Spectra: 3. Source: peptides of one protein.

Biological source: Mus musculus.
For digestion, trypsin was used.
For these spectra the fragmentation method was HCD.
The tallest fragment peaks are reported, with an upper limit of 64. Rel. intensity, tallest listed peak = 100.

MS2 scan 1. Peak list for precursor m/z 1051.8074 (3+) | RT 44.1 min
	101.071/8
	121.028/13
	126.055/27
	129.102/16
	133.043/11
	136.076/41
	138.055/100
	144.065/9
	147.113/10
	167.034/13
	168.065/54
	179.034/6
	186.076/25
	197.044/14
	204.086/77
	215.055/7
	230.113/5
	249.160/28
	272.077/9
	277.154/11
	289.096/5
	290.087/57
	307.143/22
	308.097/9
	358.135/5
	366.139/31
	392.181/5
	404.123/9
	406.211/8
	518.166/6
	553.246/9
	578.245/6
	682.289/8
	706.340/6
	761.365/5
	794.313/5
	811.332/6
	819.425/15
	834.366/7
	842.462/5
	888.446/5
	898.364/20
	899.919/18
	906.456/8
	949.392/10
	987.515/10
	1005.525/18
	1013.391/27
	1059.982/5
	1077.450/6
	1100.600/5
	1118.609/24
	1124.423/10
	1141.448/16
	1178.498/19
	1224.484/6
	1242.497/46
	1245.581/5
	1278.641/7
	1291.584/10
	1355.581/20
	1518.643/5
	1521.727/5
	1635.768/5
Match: YLDGEKLSVLC[+57.0215]QDNYLTQDSEEM[+15.9949]VC[+57.0215]K
Conf.: confident
Also possible: none in contention
Peak assignments:
* 147.113 = y1 +K
* 307.143 = y2 +C[+57.0215]
* 406.211 = y3 +V
* 553.246 = y4 +M[+15.9949]
* 682.289 = y5 +E
* 811.332 = y6 +E
* 898.364 = y7 +S
* 1013.391 = y8 +D
* 1141.448 = y9 +Q
* 1242.497 = y10 +T
* 1355.581 = y11 +L
* 1518.643 = y12 +Y
* 277.154 = b2 +YL
* 392.181 = b3 +D
* 578.245 = b5 +GE
* 706.340 = b6 +K
* 819.425 = b7 +L
* 906.456 = b8 +S
* 1005.525 = b9 +V
* 1118.609 = b10 +L
* 1278.641 = b11 +C[+57.0215]
* 1521.727 = b13 +QD
* 761.365 = b13^2+
* 1635.768 = b14 +N
* 899.919 = b15^2+ +Y
* 129.102 = y1-H2O
* 834.366 = y7-CH4SO
* 949.392 = y8-CH4SO
* 1077.450 = y9-CH4SO
* 1124.423 = y9-NH3
* 1178.498 = y10-CH4SO
* 1224.484 = y10-H2O
* 1291.584 = y11-CH4SO
* 888.446 = b8-H2O
* 987.515 = b9-H2O
* 1100.600 = b10-H2O
* 249.160 = a2
* 230.113 = int. TQ
* 289.096 = int. C[+57.0215]Q
* 358.135 = int. QDN
* 404.123 = int. C[+57.0215]QD
* 518.166 = int. C[+57.0215]QDN
* 101.071 = immonium Q
* 133.043 = immonium C(cam)
* 136.076 = immonium Y

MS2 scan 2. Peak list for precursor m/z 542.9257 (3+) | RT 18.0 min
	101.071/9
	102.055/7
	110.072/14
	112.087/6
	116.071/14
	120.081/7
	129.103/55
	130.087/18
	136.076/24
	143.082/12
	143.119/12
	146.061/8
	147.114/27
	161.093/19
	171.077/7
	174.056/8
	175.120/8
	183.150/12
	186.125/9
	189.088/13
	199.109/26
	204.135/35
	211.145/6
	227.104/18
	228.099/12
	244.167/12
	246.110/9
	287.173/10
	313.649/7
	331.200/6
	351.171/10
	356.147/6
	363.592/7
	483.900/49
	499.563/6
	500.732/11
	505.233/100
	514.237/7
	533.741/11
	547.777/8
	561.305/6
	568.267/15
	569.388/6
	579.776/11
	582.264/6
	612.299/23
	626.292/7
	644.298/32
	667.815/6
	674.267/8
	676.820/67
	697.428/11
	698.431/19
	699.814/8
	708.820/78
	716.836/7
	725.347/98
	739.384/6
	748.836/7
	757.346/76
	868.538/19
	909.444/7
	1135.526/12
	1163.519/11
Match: IPEENRITC[+57.0215]YM[+15.9949]GK
Conf.: confident
Also possible: none in contention
Peak assignments:
* 147.114 = y1 +K
* 204.135 = y2 +G
* 351.171 = y3 +M[+15.9949]
* 514.237 = y4 +Y
* 674.267 = y5 +C[+57.0215]
* 579.776 = y9^2+
* 644.298 = y10^2+ +E
* 708.820 = y11^2+ +E
* 757.346 = y12^2+ +P
* 505.233 = y12^3+
* 211.145 = b2 +IP
* 739.384 = b6
* 129.103 = y1-H2O
* 130.087 = y1-NH3
* 186.125 = y2-H2O
* 287.173 = y3-CH4SO
* 547.777 = y9-CH4SO^2+
* 612.299 = y10-CH4SO^2+
* 676.820 = y11-CH4SO^2+
* 699.814 = y11-H2O^2+
* 725.347 = y12-CH4SO^2+
* 748.836 = y12-NH3^2+
* 183.150 = a2
* 356.147 = int. PEE
* 626.292 = int. PEENR
* 102.055 = immonium E
* 112.087 = immonium R-NH3
* 136.076 = immonium Y

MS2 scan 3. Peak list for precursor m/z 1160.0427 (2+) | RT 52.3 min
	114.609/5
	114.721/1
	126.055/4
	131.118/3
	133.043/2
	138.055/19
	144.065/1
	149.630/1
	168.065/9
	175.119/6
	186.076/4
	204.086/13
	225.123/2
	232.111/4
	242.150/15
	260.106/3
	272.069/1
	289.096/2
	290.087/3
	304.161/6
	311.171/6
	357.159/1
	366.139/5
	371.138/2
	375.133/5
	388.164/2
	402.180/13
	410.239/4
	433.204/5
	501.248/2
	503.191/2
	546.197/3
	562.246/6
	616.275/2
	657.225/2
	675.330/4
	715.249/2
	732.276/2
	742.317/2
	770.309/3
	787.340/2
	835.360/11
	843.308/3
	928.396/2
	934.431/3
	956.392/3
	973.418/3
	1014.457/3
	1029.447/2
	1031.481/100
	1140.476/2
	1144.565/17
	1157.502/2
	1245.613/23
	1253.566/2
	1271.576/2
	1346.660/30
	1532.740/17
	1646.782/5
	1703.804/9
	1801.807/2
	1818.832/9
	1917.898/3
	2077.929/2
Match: IQC[+57.0215]VDGNWTTLPVC[+57.0215]IEEER
Conf.: confident
Also possible: none in contention
Peak assignments:
* 175.119 = y1 +R
* 304.161 = y2 +E
* 433.204 = y3 +E
* 562.246 = y4 +E
* 675.330 = y5 +I
* 835.360 = y6 +C[+57.0215]
* 934.431 = y7 +V
* 1031.481 = y8 +P
* 1144.565 = y9 +L
* 1245.613 = y10 +T
* 1346.660 = y11 +T
* 1532.740 = y12 +W
* 1646.782 = y13 +N
* 1703.804 = y14 +G
* 1818.832 = y15 +D
* 1917.898 = y16 +V
* 2077.929 = y17 +C[+57.0215]
* 242.150 = b2 +IQ
* 402.180 = b3 +C[+57.0215]
* 501.248 = b4 +V
* 616.275 = b5 +D
* 787.340 = b7 +GN
* 973.418 = b8 +W
* 1014.457 = y8-NH3
* 1801.807 = y15-NH3
* 225.123 = b2-NH3
* 770.309 = b7-NH3
* 956.392 = b8-NH3
* 1157.502 = b10-H2O
* 1271.576 = b11-NH3
* 232.111 = int. C[+57.0215]V-CO
* 260.106 = int. C[+57.0215]V
* 289.096 = int. QC[+57.0215]
* 357.159 = int. PVC[+57.0215]
* 375.133 = int. C[+57.0215]VD
* 388.164 = int. QC[+57.0215]V
* 503.191 = int. QC[+57.0215]VD
* 133.043 = immonium C(cam)

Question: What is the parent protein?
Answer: Complement factor H (Cfh, P06909).

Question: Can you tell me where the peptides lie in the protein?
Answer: IQCVDGNWTTLPVCIEEER (670-688), YLDGEKLSVLCQDNYLTQDSEEMVCK (826-851), IPEENRITCYMGK (912-924).

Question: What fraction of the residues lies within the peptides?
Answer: 58 of 1234 amino acid residues (5%).